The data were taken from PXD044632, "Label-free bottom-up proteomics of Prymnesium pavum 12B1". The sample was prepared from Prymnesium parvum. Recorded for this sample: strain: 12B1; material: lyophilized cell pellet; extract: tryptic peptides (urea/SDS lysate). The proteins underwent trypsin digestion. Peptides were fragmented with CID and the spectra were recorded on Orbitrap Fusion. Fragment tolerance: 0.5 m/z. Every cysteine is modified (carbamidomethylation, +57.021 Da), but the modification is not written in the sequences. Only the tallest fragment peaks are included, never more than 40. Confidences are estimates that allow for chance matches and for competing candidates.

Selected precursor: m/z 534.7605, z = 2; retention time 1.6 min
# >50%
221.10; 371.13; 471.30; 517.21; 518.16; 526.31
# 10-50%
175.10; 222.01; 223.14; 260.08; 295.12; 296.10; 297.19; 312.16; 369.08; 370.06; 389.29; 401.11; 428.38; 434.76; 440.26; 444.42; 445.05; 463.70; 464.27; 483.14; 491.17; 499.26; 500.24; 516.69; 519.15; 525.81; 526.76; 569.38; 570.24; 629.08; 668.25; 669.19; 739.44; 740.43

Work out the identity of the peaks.
175.10: y_1
440.26: y_3
569.38: y_4
668.25: y_5
739.44: y_6
401.11: b_4
500.24: b_5
295.12: y_2-NH3
483.14: b_5-NH3
312.16: y_2 or b_3-H2O
525.81: p-H2O^2
570.24: y_4+i
669.19: y_5+i
740.43: y_6+i

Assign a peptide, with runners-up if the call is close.
NSQAVEQHR
Chance of being right: 0.99